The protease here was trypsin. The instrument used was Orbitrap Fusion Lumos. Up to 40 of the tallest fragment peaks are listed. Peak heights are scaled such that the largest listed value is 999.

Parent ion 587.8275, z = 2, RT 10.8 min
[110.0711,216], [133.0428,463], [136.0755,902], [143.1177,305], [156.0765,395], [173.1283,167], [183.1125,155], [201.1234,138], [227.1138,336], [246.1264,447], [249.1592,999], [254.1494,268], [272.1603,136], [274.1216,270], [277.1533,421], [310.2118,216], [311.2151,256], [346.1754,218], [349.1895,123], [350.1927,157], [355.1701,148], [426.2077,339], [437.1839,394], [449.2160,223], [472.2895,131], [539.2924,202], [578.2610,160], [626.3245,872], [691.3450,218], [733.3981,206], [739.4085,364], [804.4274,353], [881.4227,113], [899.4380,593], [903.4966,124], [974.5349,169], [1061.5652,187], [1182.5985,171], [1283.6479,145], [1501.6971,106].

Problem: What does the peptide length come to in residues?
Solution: The peptide is 11 residues long.

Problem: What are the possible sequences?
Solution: ISAVLLEGMNK
Confidence in the match: confident, 99%

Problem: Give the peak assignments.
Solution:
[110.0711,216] unassigned, [133.0428,463] unassigned, [136.0755,902] unassigned, [143.1177,305] unassigned, [156.0765,395] unassigned, [173.1283,167] a2, [183.1125,155] b2-H2O, [201.1234,138] b2, [227.1138,336] unassigned, [246.1264,447] unassigned, [249.1592,999] unassigned, [254.1494,268] b3-H2O, [272.1603,136] b3, [274.1216,270] unassigned, [277.1533,421] unassigned, [310.2118,216] unassigned, [311.2151,256] unassigned, [346.1754,218] y6++, [349.1895,123] unassigned, [350.1927,157] unassigned, [355.1701,148] unassigned, [426.2077,339] unassigned, [437.1839,394] unassigned, [449.2160,223] y4, [472.2895,131] unassigned, [539.2924,202] unassigned, [578.2610,160] y5, [626.3245,872] unassigned, [691.3450,218] y6, [733.3981,206] unassigned, [739.4085,364] unassigned, [804.4274,353] y7, [881.4227,113] unassigned, [899.4380,593] unassigned, [903.4966,124] y8, [974.5349,169] y9, [1061.5652,187] y10, [1182.5985,171] unassigned, [1283.6479,145] unassigned, [1501.6971,106] unassigned.

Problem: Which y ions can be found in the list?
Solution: y4, y5, y6, y7, y8, y9 and y10.

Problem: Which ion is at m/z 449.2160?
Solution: The identity of the m/z 449.2160 peak is y4: the last 4 residues (GMNK), charge 1+.

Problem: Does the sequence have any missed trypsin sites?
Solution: There are none.